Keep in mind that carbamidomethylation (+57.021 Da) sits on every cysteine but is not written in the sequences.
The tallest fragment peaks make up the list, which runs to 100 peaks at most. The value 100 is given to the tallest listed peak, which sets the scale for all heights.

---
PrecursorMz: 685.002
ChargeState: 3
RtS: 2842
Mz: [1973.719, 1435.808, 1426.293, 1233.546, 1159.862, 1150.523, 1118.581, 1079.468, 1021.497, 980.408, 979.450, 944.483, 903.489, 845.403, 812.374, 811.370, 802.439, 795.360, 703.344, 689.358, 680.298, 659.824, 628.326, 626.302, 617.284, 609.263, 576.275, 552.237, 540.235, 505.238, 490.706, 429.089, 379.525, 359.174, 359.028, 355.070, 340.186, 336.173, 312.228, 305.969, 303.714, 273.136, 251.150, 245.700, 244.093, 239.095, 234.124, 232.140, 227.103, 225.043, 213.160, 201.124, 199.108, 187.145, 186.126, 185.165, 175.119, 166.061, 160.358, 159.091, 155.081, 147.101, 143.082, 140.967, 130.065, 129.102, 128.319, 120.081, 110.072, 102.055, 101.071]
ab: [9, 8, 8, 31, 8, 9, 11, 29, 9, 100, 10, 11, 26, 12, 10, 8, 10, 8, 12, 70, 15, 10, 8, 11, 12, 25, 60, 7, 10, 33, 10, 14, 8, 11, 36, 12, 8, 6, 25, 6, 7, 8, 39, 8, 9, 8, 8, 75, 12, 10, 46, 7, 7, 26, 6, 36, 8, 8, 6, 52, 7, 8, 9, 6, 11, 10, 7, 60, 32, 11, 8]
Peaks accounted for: y1+ (175.119) | y2+ (232.140) | y5+ (505.238) | y6+ (576.275) | y7+ (689.358) | y8+ (802.439) | y9+ (903.489) | b6+ (609.263) | b7+ (680.298) | b11+ (980.408) | b11++ (490.706) | b12+ (1079.468) | b12++ (540.235) | b13+ (1150.523) | y7-H2O++ (336.173) | b14-H2O+ (1233.546) | b14-H2O++ (617.284) | internal-AA (143.082) | internal-ADG (244.093) | H immonium (110.072)
Likeliest peptide: [Acetyl]-ADATHAAADGGVATILASADGR
ID confidence: 0.99
Runners-up: none
Mods: acetylation on the N-terminus; Bonds covered: 11 of 21; Organism: Oryza sativa; Residues the ladder does not order: A1-A6, A8-G11, S18-D20

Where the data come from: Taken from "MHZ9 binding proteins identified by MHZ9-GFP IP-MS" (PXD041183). Sample species: Oryza sativa. Sample details: material: etiolated seedlings; treatment: ethylene; dose: 10 μL/L; time: 8 h ethylene, 2-day-old seedlings; extract: GFP-Trap immunoprecipitation. Digestion enzyme: trypsin. Mass spectrometer: Q Exactive.